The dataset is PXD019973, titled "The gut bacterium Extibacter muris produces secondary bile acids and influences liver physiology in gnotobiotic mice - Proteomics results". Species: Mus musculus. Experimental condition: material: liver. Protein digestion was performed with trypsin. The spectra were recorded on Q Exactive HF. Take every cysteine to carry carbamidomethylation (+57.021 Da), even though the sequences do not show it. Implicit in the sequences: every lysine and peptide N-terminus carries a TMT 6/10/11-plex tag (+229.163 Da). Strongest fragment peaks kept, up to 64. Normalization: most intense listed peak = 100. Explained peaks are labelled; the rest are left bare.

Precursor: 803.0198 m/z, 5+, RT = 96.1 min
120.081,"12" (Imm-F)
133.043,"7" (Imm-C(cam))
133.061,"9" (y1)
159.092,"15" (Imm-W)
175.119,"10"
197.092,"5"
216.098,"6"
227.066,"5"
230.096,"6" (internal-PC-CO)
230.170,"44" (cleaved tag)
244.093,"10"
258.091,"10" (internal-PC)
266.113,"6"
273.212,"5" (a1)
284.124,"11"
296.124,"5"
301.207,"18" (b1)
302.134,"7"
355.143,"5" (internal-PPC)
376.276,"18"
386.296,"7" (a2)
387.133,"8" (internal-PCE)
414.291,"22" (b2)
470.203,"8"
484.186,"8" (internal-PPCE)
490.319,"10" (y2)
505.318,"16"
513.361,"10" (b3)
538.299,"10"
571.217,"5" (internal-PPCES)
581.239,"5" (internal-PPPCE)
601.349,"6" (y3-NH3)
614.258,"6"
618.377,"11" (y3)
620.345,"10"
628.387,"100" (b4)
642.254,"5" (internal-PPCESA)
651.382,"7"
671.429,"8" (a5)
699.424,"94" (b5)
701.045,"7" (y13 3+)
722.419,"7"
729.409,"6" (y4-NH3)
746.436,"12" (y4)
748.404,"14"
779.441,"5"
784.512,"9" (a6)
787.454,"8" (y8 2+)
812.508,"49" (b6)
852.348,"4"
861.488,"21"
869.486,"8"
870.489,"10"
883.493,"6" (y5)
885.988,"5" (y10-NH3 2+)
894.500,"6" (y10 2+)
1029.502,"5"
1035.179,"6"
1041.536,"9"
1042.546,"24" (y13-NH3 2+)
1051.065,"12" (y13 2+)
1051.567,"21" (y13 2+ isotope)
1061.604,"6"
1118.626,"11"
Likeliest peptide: AIVDALPPPCESACSLPTDVDKWFHQQKN
Est. probability: 99%
Precursor error: -0.3 ppm
Explained intensity: 71%
Backbone bonds with an ion: 14 of 28
Organism: Mus musculus
Measured neutral mass: 4010.063 Da